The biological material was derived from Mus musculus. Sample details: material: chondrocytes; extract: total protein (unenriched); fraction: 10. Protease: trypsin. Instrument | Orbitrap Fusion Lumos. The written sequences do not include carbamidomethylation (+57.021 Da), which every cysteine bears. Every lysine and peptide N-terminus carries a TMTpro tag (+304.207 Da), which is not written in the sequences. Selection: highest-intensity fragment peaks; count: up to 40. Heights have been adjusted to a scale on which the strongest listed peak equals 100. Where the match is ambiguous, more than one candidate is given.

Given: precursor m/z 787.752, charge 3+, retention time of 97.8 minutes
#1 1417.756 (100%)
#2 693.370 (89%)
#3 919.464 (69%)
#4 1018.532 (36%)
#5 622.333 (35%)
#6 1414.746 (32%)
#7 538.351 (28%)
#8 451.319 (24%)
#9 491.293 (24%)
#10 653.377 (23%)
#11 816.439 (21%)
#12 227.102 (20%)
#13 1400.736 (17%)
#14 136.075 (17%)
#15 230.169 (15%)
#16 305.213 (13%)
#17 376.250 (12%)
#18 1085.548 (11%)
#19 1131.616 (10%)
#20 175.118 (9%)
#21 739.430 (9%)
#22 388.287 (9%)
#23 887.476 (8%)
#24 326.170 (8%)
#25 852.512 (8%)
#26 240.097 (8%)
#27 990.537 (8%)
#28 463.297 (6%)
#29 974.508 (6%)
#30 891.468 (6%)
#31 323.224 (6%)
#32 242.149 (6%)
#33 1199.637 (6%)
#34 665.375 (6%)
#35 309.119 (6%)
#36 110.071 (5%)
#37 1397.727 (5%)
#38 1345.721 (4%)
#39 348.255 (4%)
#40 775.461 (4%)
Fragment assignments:
imm. Y: 136.075
internal PE: 227.102
internal IQ: 242.149
intact tag: 305.213
internal PEV: 326.170
y1: 451.319
a1: 463.297
b1: 491.293
y2: 538.351
b2: 622.333
y3: 653.377
a3: 665.375
b3: 693.370
y4: 816.439
y5: 887.476
a5: 891.468
b5: 919.464
y6: 974.508
a6: 990.537
b6: 1018.532
y7-NH3: 1085.548
b7: 1131.616
Top candidate: WMAPEVIQQSAYDSK
Probability: 99%
PTMs: only the fixed ones
Theoretical neutral mass: 2360.2332 Da
Bonds covered: 12 of 14
From protein: Serine/threonine-protein kinase 26 (Stk26, Q99JT2)
Location: 185-199
Organism: Mus musculus
Specificity: one end was not made by the enzyme